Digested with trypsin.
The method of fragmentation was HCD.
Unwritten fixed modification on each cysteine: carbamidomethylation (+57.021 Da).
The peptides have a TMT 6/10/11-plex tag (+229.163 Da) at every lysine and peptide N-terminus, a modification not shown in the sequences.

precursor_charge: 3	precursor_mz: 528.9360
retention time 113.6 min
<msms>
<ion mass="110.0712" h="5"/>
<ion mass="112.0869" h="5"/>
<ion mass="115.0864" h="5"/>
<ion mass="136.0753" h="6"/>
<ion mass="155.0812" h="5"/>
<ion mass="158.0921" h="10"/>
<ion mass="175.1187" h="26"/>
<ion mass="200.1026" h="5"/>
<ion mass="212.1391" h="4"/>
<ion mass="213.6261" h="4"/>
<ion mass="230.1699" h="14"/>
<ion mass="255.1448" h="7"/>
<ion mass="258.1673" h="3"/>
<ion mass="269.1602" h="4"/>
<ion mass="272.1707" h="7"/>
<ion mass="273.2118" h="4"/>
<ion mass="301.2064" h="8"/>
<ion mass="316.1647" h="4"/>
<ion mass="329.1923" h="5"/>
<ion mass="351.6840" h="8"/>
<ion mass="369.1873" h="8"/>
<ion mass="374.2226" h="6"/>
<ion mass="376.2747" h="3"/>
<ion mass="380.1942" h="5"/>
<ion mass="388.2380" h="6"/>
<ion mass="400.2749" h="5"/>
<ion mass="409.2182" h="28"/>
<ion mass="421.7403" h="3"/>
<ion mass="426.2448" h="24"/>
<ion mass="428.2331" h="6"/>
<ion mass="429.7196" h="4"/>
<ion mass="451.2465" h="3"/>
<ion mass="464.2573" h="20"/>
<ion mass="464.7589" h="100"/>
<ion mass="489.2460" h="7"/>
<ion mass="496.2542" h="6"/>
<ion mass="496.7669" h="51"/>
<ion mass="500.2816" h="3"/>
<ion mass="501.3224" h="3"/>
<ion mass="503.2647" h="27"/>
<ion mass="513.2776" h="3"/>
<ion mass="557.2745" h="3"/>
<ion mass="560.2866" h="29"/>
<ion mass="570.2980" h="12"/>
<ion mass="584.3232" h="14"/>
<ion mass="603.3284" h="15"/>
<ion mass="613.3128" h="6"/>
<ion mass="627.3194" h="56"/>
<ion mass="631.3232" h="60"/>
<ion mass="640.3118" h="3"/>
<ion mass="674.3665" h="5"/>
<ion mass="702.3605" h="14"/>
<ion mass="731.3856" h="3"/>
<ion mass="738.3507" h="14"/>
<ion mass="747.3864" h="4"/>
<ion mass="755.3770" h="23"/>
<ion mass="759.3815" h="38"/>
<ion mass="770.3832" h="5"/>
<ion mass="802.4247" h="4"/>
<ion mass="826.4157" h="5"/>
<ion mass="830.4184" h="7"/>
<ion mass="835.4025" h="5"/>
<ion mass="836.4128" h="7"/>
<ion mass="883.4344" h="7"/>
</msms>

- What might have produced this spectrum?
  ASDGAAGAQGGSPGPR
Probability correct: 99%
Runners-up: none close

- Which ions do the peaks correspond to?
  112.0869 = imm. R-NH3, 155.0812 = int PG, 158.0921 = y1-NH3, 175.1187 = y1, 200.1026 = int AQ, 213.6261 = y4++, 230.1699 = tag ion, 255.1448 = y2-NH3, 272.1707 = y2, 273.2118 = a1, 301.2064 = b1, 329.1923 = y3, 369.1873 = y8-H2O++, 388.2380 = b2, 409.2182 = y4-NH3, 426.2448 = y4, 496.2542 = y5-NH3, 503.2647 = b3, 513.2776 = y5, 560.2866 = b4, 570.2980 = y6, 603.3284 = a5, 613.3128 = b5-H2O, 627.3194 = y7, 631.3232 = b5, 674.3665 = a6, 702.3605 = b6, 731.3856 = a7, 738.3507 = y8-NH3, 755.3770 = y8, 759.3815 = b7, 802.4247 = a8, 826.4157 = y9, 830.4184 = b8, 883.4344 = y10